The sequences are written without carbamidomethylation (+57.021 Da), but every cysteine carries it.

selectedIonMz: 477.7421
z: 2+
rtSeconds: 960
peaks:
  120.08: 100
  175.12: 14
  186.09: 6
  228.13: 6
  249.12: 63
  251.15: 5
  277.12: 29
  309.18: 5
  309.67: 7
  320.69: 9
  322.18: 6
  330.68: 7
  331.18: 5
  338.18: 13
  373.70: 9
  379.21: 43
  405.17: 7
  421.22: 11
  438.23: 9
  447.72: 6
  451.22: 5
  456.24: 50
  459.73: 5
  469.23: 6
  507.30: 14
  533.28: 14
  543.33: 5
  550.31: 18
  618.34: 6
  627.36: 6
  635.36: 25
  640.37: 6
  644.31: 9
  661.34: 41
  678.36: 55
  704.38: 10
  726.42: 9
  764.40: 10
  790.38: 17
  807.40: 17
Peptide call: FEQK(+43.01)GFR
Match confidence: 90%
Modified residues: carbamylation on K4; Chemical formula: C43H63N13O12; Bond coverage: 5 of 6; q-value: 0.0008; Measured neutral mass: 953.470 Da
What each peak is: imm. F = 120.08 | y1 = 175.12 | a2 = 249.12 | b2 = 277.12 | y5-NH3^2+ = 331.18 | y3 = 379.21 | b3 = 405.17 | precursor-NH3^2+ = 469.23 | y4-NH3 = 533.28 | y4 = 550.31 | y5-NH3 = 661.34 | y5 = 678.36 | y6-NH3 = 790.38 | y6 = 807.40

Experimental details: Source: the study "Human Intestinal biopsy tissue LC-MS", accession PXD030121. The biological material was derived from Homo sapiens. Sample conditions: material: colon biopsy tissue; clinical group: severe ulcerative colitis; treatment: none (no infliximab history). For digestion, trypsin was used. Instrument: Orbitrap Exploris 480, HCD.